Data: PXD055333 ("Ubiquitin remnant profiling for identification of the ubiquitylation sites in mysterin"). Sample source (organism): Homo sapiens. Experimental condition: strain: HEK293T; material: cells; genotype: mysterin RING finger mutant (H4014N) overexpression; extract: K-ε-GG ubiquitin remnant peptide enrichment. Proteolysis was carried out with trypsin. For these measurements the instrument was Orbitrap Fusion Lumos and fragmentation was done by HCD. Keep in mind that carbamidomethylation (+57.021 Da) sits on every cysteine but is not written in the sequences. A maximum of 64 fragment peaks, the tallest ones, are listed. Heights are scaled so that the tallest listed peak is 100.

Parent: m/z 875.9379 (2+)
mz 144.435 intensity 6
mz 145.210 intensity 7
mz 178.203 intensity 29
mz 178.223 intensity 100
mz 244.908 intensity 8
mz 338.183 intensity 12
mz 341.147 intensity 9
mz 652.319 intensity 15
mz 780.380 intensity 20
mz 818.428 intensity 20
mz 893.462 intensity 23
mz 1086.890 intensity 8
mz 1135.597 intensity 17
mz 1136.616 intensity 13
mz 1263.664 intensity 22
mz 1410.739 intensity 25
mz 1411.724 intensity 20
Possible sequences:
1. DPQFQK(gg)LQQWYR - high, 99%
Calculated monoisotopic mass: 1749.8587 Da
Precursor mass error: +1.5 ppm
Cleavages seen: 8 of 11
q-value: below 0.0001
From protein: Glucose-6-phosphate isomerase (GPI, P06744)
Residues: 7-18
Organism: Homo sapiens
Residues whose order the peaks leave open: P2-Q3, Q9-W10, Y11-R12
Peak annotations:
mz 144.435 intensity 6 unknown
mz 145.210 intensity 7 unknown
mz 178.203 intensity 29 unknown
mz 178.223 intensity 100 unknown
mz 244.908 intensity 8 unknown
mz 338.183 intensity 12 y2+
mz 341.147 intensity 9 b3+
mz 652.319 intensity 15 y4+
mz 780.380 intensity 20 y5+
mz 818.428 intensity 20 y11++
mz 893.462 intensity 23 y6+
mz 1086.890 intensity 8 unknown
mz 1135.597 intensity 17 y7+
mz 1136.616 intensity 13 unknown
mz 1263.664 intensity 22 y8+
mz 1410.739 intensity 25 y9+
mz 1411.724 intensity 20 unknown